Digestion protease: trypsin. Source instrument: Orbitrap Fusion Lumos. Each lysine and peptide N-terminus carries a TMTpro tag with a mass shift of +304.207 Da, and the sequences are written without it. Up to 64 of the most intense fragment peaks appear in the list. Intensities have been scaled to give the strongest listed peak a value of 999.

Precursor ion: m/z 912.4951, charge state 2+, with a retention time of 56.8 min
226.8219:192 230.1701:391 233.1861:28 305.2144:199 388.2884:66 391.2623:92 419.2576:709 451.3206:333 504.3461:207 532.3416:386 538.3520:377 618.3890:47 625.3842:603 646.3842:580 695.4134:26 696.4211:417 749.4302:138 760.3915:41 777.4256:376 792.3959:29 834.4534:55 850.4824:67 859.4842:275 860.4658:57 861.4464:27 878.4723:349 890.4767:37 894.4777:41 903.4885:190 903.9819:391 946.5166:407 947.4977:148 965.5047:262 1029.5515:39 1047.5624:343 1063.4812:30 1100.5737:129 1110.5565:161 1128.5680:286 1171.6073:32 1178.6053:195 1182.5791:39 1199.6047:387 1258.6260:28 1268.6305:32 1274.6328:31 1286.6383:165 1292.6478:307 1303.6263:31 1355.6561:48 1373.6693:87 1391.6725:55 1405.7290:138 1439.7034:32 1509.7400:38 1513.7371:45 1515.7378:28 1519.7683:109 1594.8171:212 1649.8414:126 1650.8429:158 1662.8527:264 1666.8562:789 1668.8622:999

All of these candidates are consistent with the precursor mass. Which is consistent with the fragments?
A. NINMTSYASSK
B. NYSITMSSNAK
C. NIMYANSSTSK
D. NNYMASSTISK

Answer: A
Number of matched b and y ions: 20 for A, 4 for B, 8 for C and 6 for D.

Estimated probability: 0.99
Fragment annotation:
  305.2144 cleaved tag
  391.2623 a1
  419.2576 b1
  451.3206 y1
  504.3461 a2
  532.3416 b2
  538.3520 y2
  618.3890 a3
  625.3842 y3
  646.3842 b3
  696.4211 y4
  749.4302 a4
  760.3915 b4-NH3
  777.4256 b4
  850.4824 a5
  859.4842 y5
  860.4658 b5-H2O
  861.4464 b5-NH3
  878.4723 b5
  903.4885 parent-H2O^2
  903.9819 parent-NH3^2
  946.5166 y6
  947.4977 b6-H2O
  965.5047 b6
  1029.5515 y7-H2O
  1047.5624 y7
  1100.5737 a7
  1110.5565 b7-H2O
  1128.5680 b7
  1171.6073 a8
  1178.6053 y8
  1182.5791 b8-NH3
  1199.6047 b8
  1268.6305 b9-H2O
  1274.6328 y9-H2O
  1286.6383 b9
  1292.6478 y9
  1355.6561 b10-H2O
  1373.6693 b10
  1405.7290 y10